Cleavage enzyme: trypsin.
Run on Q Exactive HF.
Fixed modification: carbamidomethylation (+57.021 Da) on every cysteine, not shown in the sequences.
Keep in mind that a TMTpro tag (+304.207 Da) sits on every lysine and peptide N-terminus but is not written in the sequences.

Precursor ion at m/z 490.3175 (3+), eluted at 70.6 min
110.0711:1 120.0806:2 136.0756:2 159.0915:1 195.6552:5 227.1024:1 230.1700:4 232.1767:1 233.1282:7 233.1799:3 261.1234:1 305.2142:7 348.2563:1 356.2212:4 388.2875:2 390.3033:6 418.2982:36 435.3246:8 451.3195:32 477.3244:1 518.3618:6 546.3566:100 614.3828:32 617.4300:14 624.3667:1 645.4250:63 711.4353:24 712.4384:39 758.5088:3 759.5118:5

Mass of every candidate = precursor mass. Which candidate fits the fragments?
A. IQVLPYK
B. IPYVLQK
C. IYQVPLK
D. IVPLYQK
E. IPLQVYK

Choice A (IQVLPYK). Matching b and y ions: 8 for A, 2 for B, 2 for C, 2 for D and 3 for E.

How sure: very high, 99%
Annotation:
m/z 136.08: Y immonium
m/z 233.13: internal-PY-CO
m/z 261.12: internal-PY
m/z 305.21: tag ion
m/z 356.22: y3++
m/z 390.30: a1+
m/z 418.30: b1+
m/z 451.32: y1+
m/z 518.36: a2+
m/z 546.36: b2+
m/z 614.38: y2+
m/z 617.43: a3+
m/z 645.43: b3+
m/z 711.44: y3+
m/z 758.51: b4+